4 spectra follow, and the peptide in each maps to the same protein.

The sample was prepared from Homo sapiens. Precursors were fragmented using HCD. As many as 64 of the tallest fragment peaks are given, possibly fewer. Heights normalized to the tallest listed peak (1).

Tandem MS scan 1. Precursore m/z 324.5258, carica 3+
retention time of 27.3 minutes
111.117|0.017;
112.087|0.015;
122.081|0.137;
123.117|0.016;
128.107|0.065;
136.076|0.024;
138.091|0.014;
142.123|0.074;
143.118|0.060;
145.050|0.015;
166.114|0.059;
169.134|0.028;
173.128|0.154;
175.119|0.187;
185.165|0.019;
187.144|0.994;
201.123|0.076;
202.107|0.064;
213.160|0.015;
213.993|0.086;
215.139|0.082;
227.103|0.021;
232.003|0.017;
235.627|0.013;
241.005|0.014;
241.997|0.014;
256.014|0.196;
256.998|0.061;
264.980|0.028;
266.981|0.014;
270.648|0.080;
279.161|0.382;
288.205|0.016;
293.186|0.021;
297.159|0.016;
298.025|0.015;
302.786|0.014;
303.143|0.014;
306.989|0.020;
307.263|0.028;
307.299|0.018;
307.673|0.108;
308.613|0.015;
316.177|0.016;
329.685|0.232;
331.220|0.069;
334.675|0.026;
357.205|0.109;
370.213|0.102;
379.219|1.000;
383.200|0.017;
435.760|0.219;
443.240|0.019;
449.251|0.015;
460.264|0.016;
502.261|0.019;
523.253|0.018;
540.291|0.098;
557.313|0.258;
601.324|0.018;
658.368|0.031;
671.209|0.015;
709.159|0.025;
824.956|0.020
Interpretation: TIVTPERR (firm)
Annotation: immonium R-17 112.087, y2^2+ 166.114, int VT-28 173.128, y1 175.119, int IV-28 185.165, a2 187.144, int VT 201.123, int IV 213.160, b2 215.139, int PE 227.103, y4-17^2+ 270.648, y4^2+ 279.161, y5^2+ 329.685, y2 331.220, y6-18^2+ 370.213, y6^2+ 379.219, y7^2+ 435.760, y3-17 443.240, y3 460.264, y4-17 540.291, y4 557.313, y5 658.368

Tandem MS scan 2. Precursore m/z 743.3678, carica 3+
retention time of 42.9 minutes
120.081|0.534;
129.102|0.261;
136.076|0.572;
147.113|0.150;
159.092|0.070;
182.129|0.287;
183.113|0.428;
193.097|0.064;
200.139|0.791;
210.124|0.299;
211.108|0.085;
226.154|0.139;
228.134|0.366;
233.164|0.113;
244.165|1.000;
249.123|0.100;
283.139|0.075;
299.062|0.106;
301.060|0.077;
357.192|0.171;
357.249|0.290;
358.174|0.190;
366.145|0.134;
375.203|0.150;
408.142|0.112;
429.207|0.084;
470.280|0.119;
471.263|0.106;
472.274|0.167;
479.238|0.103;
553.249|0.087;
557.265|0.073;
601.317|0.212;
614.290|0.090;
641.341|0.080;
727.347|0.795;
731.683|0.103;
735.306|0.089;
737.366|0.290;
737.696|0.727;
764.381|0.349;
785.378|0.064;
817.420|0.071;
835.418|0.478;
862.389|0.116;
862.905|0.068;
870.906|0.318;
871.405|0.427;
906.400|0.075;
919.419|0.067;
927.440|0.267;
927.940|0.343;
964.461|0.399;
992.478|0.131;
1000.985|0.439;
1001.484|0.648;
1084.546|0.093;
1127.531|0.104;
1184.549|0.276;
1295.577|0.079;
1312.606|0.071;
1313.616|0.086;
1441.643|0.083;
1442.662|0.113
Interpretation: QVFLGNKEQGYEAYEDLPK (firm)
Annotation: immonium F 120.081, y1-18 129.102, immonium Y 136.076, y1 147.113, a2 200.139, b2-18 210.124, b2-17 211.108, y2-18 226.154, b2 228.134, y2 244.165, b3-18 357.192, y3 357.249, b3-17 358.174, b3 375.203, int YED 408.142, int GNKE 429.207, b4-18 470.280, b4-17 471.263, y4 472.274, y5 601.317, b6-18 641.341, parent-18^3+ 737.366, parent-17^3+ 737.696, y6 764.381, y13^2+ 785.378, y7 835.418, y15-17^2+ 862.389, y15^2+ 870.906, y15^2+ isotope 871.405, y16^2+ 927.440, y16^2+ isotope 927.940, y8 964.461, y17-17^2+ 992.478, y17^2+ 1000.985, y17^2+ isotope 1001.484, b10-17 1084.546, y9 1127.531, y10 1184.549, y11-17 1295.577, y11 1312.606, y11 isotope 1313.616, y12 1441.643

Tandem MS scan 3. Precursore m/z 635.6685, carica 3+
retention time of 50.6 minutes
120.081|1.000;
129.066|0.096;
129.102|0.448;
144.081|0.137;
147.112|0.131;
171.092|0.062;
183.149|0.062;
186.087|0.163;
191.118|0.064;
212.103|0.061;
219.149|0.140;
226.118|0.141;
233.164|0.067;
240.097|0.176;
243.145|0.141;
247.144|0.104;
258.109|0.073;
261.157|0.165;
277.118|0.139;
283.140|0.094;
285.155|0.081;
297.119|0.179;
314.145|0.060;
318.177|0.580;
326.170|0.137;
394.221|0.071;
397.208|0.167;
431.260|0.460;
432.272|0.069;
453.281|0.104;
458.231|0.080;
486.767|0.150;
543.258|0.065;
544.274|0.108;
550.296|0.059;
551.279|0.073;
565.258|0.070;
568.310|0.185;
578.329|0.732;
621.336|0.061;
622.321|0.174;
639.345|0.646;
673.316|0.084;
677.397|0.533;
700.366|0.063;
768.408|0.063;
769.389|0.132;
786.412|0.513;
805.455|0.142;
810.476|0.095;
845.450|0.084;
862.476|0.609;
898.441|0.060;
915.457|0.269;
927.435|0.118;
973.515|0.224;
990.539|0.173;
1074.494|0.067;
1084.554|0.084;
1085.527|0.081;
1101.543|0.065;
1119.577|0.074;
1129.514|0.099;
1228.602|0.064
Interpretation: KNPLDAFEQGQVFLGNK (firm)
Annotation: immonium F 120.081, y1-18 129.102, y1 147.112, int QG 186.087, int NP 212.103, int VF-28 219.149, b2-17 226.118, int EQ-18 240.097, b2 243.145, int VF 247.144, int EQ 258.109, y2 261.157, int FE 277.118, int GQV 285.155, int QGQ 314.145, y3 318.177, int PLD 326.170, int PLDA 397.208, y4 431.260, b4 453.281, b8^2+ 458.231, int PLDAF 544.274, b5-18 550.296, b5-17 551.279, b5 568.310, y5 578.329, b6-18 621.336, b6-17 622.321, b6 639.345, int PLDAFE 673.316, y6 677.397, b7-18 768.408, b7-17 769.389, b7 786.412, y7 805.455, y8-17 845.450, y8 862.476, b8 915.457, y9-17 973.515, y9 990.539, y10 1119.577, b11 1228.602

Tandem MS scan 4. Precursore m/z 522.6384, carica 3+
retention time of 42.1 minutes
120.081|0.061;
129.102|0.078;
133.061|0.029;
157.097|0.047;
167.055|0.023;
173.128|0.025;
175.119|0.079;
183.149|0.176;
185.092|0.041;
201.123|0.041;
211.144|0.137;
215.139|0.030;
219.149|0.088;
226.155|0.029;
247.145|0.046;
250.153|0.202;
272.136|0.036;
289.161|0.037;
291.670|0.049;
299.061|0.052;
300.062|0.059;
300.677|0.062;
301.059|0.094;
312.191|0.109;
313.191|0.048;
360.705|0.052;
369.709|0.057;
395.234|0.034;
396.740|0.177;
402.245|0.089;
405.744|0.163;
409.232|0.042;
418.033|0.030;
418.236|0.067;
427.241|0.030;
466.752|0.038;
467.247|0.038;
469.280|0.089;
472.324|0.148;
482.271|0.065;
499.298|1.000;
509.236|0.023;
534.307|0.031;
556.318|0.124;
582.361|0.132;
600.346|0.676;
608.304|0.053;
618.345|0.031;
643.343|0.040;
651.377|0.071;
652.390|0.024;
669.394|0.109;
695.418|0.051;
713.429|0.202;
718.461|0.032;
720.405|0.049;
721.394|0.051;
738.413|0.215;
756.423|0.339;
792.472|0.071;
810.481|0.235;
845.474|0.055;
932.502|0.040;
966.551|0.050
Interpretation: [Carbamyl]-LRGVLSSPLTPLNR (good)
Annotation: a1 129.102, b1 157.097, int LS-28 173.128, y1 175.119, int PL-28 183.149, int SP 185.092, int LS 201.123, int PL 211.144, int LT 215.139, y4^2+ 250.153, y2-17 272.136, y2 289.161, y5-18^2+ 291.670, y5^2+ 300.677, int PLT 312.191, y7-18^2+ 396.740, y3 402.245, y7^2+ 405.744, y4-17 482.271, y4 499.298, b10^2+ 534.307, y5 600.346, y6-18 695.418, y6 713.429, y7-18 792.472, y7 810.481

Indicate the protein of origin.
Arf-GAP with dual PH domain-containing protein 2 (ADAP2, Q9NPF8).

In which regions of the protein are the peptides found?
KNPLDAFEQGQVFLGNK (291-307), QVFLGNKEQGYEAYEDLPK (301-319), TIVTPERR (331-338), LRGVLSSPLTPLNR (356-369).

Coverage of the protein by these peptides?
51/381 residues (13%).